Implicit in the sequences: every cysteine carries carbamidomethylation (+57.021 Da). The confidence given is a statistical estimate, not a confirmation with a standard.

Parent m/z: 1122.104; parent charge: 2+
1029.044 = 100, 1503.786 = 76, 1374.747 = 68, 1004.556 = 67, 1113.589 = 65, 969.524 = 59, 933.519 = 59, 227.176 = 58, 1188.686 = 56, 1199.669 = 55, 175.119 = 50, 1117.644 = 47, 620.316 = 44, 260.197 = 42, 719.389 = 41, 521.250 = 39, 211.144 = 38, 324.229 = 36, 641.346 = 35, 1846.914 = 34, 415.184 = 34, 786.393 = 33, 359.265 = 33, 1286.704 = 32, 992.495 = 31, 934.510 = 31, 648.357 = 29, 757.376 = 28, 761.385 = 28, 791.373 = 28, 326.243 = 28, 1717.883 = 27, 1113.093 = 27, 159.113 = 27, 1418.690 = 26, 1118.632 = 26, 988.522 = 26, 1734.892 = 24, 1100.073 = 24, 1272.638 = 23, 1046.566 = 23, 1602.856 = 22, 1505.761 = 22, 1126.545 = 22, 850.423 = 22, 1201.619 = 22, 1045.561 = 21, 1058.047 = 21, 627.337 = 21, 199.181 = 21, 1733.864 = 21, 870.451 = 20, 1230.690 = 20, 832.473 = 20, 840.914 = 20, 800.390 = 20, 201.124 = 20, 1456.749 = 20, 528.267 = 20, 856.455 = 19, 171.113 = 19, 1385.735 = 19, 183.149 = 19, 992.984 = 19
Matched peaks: y1 = 175.119, y4 = 521.250, y5 = 620.316, y6 = 719.389, y7 = 832.473, y8 = 933.519, y9 = 1004.556, y10 = 1117.644, y11 = 1188.686, y13 = 1374.747, y14 = 1503.786, y15 = 1602.856, y16 = 1717.883, y17 = 1846.914, b2 = 227.176, b3 = 326.243, b6 = 641.346, a2 = 199.181, precursor-18(2+) = 1113.093, precursor-17(2+) = 1113.589, internal VA = 171.113, internal VAED = 415.184, y8+i = 934.510, y10+i = 1118.632
Call: LIVAEDVEGEALATLVVNTMR
Estimated confidence: 99%
Mods: none | Chemical formula: C97H167N25O33S | Intensity explained: 47% | Bonds covered: 16 of 20 | From protein: Chaperonin GroEL (groEL, Q7MAZ7) | Location: 248-268 | Neutral mass: 2242.193 Da

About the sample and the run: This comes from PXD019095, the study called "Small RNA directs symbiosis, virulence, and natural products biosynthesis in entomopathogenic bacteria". The analysed material came from Photorhabdus laumondii. Cell pellets lysed in deoxycholate buffer, reduced with TCEP, alkylated with chloroacetamide, trypsin digested, desalted on C18 spin columns; nanoLC C18 30 min gradient on Q Exactive Plus, label-free quantification. Proteolytic enzyme: trypsin.